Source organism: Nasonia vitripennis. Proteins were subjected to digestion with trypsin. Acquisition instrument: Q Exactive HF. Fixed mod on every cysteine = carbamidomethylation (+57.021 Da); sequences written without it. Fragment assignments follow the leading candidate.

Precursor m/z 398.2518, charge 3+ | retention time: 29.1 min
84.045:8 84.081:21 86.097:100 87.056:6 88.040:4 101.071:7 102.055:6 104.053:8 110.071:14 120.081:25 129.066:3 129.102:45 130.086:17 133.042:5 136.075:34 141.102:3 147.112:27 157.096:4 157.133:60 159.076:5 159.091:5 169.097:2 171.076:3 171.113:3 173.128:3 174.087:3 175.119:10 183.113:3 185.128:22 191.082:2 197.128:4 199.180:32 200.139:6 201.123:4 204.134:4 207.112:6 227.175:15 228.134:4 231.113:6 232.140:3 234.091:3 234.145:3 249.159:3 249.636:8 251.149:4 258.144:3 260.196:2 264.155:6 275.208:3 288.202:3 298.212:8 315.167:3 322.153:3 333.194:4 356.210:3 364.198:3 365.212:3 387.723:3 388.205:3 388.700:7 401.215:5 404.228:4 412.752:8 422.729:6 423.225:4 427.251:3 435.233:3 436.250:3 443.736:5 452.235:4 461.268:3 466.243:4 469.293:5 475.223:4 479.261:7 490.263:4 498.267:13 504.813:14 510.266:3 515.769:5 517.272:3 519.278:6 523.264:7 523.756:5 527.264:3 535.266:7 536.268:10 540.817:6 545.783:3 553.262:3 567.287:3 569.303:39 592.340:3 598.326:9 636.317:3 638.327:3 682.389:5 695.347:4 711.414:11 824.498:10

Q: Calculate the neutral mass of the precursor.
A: From (m/z − 1.00728) × 3 we get 1191.734 Da.

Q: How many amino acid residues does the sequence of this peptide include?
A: Residues: 11.

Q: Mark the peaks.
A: 84.045: imm E-H2O; 84.081: imm K-NH3; 86.097: imm L/I; 102.055: imm E; 110.071: imm H; 129.102: y1-H2O; 130.086: y1-NH3; 147.112: y1; 157.133: a2; 185.128: b2; 275.208: y2; 298.212: internal IAL; 315.167: internal EGK; 356.210: y6++; 412.752: y7++; 461.268: y4; 469.293: y8++; 504.813: y9++; 598.326: y5; 711.414: y6; 824.498: y7

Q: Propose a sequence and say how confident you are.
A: AIALIIHEGKK
Assignment confidence: 0.99
Other contenders: none found

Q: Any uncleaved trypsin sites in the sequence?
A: Missed sites: 1, after K10.

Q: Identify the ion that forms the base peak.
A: The ion observed at m/z 86.097 is imm L/I. It represents the immonium ion of leucine or isoleucine.

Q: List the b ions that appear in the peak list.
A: b2.